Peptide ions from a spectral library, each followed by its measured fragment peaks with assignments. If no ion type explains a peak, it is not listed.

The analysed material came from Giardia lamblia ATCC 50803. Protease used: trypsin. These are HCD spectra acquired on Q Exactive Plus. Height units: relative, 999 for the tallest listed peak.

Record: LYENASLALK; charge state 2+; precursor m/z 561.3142
1008.534 -- 43 (y9)
845.476 -- 172 (y8)
716.434 -- 64 (y7)
602.387 -- 22 (y6)
531.352 -- 25 (y5)
331.233 -- 38 (y3)
293.113 -- 24 (internal YE)
277.155 -- 79 (b2)
265.118 -- 29 (internal YE-CO)
260.197 -- 87 (y2)
249.160 -- 326 (a2)
201.123 -- 145 (internal SL)
185.128 -- 28 (internal LA)
183.114 -- 26 (internal SL-H2O)
173.128 -- 32 (internal SL-CO)
157.134 -- 29 (internal LA-CO)
147.113 -- 185 (y1)
136.076 -- 465 (immonium Y)
130.086 -- 85 (y1-NH3)
129.102 -- 153 (y1-H2O)
102.055 -- 79 (immonium E)
87.056 -- 46 (immonium N)
86.097 -- 999 (immonium L/I)
84.081 -- 98 (immonium K-NH3)
84.045 -- 82 (immonium E-H2O)
Estimated confidence: near certain